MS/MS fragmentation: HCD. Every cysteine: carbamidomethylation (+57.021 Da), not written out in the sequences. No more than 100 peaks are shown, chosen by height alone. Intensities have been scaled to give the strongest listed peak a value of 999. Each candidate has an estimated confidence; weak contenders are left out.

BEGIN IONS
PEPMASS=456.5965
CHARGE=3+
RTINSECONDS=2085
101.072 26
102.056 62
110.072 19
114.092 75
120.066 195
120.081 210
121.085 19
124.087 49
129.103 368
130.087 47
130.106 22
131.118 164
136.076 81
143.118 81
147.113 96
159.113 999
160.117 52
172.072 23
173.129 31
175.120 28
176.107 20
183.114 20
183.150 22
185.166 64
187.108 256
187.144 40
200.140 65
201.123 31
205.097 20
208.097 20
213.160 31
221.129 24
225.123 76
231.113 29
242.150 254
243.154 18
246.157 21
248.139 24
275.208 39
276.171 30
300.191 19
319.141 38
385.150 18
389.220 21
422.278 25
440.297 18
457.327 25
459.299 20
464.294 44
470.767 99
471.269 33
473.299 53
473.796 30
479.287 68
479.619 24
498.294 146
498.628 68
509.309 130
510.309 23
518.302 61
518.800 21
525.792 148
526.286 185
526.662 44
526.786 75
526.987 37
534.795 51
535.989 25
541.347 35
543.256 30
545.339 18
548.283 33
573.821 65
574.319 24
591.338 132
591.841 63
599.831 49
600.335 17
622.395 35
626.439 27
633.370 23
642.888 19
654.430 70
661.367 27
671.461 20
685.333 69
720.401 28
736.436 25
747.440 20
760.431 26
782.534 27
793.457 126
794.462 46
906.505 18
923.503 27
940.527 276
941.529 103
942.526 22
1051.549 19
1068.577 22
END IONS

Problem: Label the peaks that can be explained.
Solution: 159.113 = a2; 129.103 = y1-H2O; 940.527 = y8; 187.108 = b2; 242.150 = int(LQ); 120.081 = imm(F); 526.286 = y9-NH3++; 525.792 = y9-H2O++; 591.338 = y10++; 509.309 = y4; 793.457 = y7; 941.529 = y8 M+1; 470.767 = y8++; 147.113 = y1; 526.786 = y9-NH3++ M+1; 185.166 = int(VL-CO); 591.841 = y10++ M+1; 160.117 = a2 M+1; 534.795 = y9++; 130.087 = y1-NH3; 794.462 = y7 M+1; 275.208 = y2; 319.141 = int(FGN); 622.395 = y5; 471.269 = y8++ M+1; 201.123 = int(IS); 213.160 = int(VL); 173.129 = int(IS-CO); 276.171 = int(FK); 923.503 = y8-NH3; 101.072 = imm(Q); 736.436 = y6; 422.278 = y3; 510.309 = y4 M+1; 172.072 = int(GN); 1068.577 = y9; 942.526 = y8 M+2; 130.106 = y1-H2O M+1; 389.220 = int(LQF); 205.097 = int(FG); 183.114 = int(IS-H2O); 1051.549 = y9-NH3; 121.085 = imm(F) M+1; 300.191 = b3; 243.154 = int(LQ) M+1

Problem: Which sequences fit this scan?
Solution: {"SVLQFGNISFKK": "secure"}

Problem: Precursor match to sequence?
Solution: Calculation gives m/z 456.5942, hence an error of +5.0 ppm.